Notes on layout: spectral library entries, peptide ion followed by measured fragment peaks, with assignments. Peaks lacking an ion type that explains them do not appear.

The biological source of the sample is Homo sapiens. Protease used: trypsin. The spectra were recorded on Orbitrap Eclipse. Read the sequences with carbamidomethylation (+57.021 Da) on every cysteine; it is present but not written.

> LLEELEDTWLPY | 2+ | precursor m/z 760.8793
159.091 ... 54 <imm. W>
279.134 ... 999 <y2>
356.219 ... 23 <b3>
392.218 ... 28 <y3>
485.261 ... 38 <b4>
842.411 ... 33 <b7>
925.460 ... 48 <b8-H2O>
943.471 ... 73 <b8>
1129.552 ... 31 <b9>
1224.618 ... 35 <b10-H2O>
Confidence in the match: high, 99%

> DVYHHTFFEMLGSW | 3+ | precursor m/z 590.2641
104.052 ... 166 <imm. M>
120.080 ... 644 <imm. F>
136.075 ... 392 <imm. Y>
159.091 ... 455 <imm. W>
187.087 ... 93 <y1-H2O>
187.107 ... 232 <a2>
205.097 ... 999 <y1>
215.103 ... 90 <b2>
274.118 ... 168 <y2-H2O>
292.128 ... 306 <y2>
331.142 ... 151 <y3-H2O>
408.159 ... 96 <int FEM>
450.704 ... 155 <b7 2+>
524.238 ... 241 <b8 2+>
654.281 ... 489 <b10 2+>
753.333 ... 178 <b6>
1047.468 ... 102 <b8>
1176.504 ... 539 <b9>
1307.553 ... 341 <b10>
Confidence in the match: high, 99%